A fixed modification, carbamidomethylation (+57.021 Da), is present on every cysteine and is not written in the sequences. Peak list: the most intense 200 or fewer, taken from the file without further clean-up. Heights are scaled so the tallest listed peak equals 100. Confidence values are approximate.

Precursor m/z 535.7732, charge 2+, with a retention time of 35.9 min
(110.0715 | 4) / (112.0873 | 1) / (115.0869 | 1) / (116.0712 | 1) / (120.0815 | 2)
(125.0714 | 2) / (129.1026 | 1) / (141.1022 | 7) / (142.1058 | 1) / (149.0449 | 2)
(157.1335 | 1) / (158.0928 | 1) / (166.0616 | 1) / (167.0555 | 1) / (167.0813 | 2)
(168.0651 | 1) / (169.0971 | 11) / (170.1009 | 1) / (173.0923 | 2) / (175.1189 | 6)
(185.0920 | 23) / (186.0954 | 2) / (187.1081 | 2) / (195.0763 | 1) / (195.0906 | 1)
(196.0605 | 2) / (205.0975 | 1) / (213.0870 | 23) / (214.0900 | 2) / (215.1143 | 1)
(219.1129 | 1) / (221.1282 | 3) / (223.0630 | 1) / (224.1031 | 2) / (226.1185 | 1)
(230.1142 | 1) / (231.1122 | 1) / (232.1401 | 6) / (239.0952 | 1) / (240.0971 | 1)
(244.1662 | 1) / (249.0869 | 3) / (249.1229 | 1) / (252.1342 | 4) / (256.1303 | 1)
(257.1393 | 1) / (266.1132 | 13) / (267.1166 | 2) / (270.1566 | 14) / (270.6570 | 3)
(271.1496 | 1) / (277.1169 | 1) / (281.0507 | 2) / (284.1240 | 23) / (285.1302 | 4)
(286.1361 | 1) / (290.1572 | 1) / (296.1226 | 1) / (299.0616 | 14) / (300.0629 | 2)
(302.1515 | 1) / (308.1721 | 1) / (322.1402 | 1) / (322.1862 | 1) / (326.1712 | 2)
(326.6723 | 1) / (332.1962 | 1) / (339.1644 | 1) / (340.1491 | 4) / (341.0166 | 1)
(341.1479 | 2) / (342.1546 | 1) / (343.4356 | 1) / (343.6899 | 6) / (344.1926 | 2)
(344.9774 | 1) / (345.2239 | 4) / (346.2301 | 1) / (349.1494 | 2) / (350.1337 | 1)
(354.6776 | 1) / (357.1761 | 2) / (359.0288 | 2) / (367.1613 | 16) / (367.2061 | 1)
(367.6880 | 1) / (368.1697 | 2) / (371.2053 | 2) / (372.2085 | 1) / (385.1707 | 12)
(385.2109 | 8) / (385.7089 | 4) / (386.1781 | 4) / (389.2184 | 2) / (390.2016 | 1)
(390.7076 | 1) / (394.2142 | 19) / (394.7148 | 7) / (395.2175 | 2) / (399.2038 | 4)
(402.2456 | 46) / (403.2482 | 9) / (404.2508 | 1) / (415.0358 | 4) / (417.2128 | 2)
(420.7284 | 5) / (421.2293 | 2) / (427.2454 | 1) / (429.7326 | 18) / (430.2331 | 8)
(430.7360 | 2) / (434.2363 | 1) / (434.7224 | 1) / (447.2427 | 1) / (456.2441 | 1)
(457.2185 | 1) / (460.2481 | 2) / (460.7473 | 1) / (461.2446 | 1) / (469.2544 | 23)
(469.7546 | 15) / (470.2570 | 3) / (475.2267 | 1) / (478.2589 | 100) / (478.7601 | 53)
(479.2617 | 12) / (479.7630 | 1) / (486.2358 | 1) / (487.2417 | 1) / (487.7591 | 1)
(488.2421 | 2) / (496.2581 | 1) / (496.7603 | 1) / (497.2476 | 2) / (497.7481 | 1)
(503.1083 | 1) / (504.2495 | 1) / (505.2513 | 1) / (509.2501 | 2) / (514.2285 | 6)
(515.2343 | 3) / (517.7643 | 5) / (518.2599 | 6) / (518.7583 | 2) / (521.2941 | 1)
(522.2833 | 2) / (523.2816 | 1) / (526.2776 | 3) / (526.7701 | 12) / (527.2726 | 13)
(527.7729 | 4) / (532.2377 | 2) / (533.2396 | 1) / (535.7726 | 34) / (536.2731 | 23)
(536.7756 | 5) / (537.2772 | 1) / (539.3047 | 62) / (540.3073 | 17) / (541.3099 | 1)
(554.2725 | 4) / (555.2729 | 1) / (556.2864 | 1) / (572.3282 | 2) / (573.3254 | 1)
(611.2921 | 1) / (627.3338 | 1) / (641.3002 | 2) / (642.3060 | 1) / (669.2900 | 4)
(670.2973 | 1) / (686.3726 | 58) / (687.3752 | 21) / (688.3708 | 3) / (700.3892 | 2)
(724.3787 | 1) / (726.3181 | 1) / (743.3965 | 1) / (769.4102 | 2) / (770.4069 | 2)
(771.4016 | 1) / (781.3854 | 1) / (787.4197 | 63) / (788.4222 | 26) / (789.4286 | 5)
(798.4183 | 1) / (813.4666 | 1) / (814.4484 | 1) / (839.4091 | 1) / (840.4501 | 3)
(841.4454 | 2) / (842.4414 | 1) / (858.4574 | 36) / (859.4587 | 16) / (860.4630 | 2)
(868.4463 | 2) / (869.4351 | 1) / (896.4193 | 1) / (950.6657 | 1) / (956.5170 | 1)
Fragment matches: 175.1189 y1 +R, 232.1401 y2 +G, 345.2239 y3 +L, 402.2456 y4 +G, 539.3047 y5 +H, 270.1566 y5(2+), 686.3726 y6 +F, 343.6899 y6(2+), 787.4197 y7 +T, 394.2142 y7(2+), 858.4574 y8 +A, 429.7326 y8(2+), 478.2589 y9(2+) +P, 213.0870 b2 +DP, 284.1240 b3 +A, 385.1707 b4 +T, 532.2377 b5 +F, 726.3181 b7 +HG, 839.4091 b8 +L, 896.4193 b9 +G, 158.0928 y1-NH3, 215.1143 y2-NH3, 522.2833 y5-NH3, 769.4102 y7-H2O, 385.2109 y7-H2O(2+), 840.4501 y8-H2O, 420.7284 y8-H2O(2+), 469.2544 y9-H2O(2+), 195.0763 b2-H2O, 266.1132 b3-H2O, 367.1613 b4-H2O, 514.2285 b5-H2O, 185.0920 a2, 256.1303 a3, 357.1761 a4, 526.7701 prec-H2O(2+), 535.7726 prec(2+), 141.1022 int PA-CO, 169.0971 int PA, 173.0923 int AT, 221.1282 int TF-CO, 231.1122 int TF-H2O, 249.1229 int TF, 308.1721 int HGL, 342.1546 int FHG, 417.2128 int PATF, 457.2185 int ATFH, 554.2725 int PATFH, 611.2921 int PATFHG, 110.0715 H immonium, 112.0873 R-NH3 immonium, 120.0815 F immonium, 142.1058 int PA-CO+i, 170.1009 int PA+i, 186.0954 a2+i, 214.0900 b2+i, 267.1166 b3-H2O+i, 270.6570 y5(2+)+i, 285.1302 b3+i, 286.1361 b3+2i, 344.1926 y6(2+)+i, 346.2301 y3+i, 385.7089 y7-H2O(2+)+i, 386.1781 b4+i, 394.7148 y7(2+)+i, 395.2175 y7(2+)+2i, 403.2482 y4+i, 404.2508 y4+2i, 421.2293 y8-H2O(2+)+i, 430.2331 y8(2+)+i, 430.7360 y8(2+)+2i, 469.7546 y9-H2O(2+)+i, 470.2570 y9-H2O(2+)+2i, 478.7601 y9(2+)+i, 479.2617 y9(2+)+2i, 479.7630 y9(2+)+3i, 515.2343 b5-H2O+i, 523.2816 y5-NH3+i, 527.2726 prec-H2O(2+)+i, 527.7729 prec-H2O(2+)+2i, 533.2396 b5+i, 536.2731 prec(2+)+i, 536.7756 prec(2+)+2i, 537.2772 prec(2+)+3i, 540.3073 y5+i, 541.3099 y5+2i, 555.2729 int PATFH+i, 687.3752 y6+i, 770.4069 y7-H2O+i, 788.4222 y7+i, 789.4286 y7+2i, 859.4587 y8+i, 860.4630 y8+2i
Proposed sequence: DPATFHGLGR [0.99]
Chemical formula: C47H71N15O14
Monoisotopic mass: 1069.5305 Da
Mass error: +1.3 ppm
Residues whose order the peaks leave open: none

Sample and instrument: Organism(s): Homo sapiens. These are HCD spectra.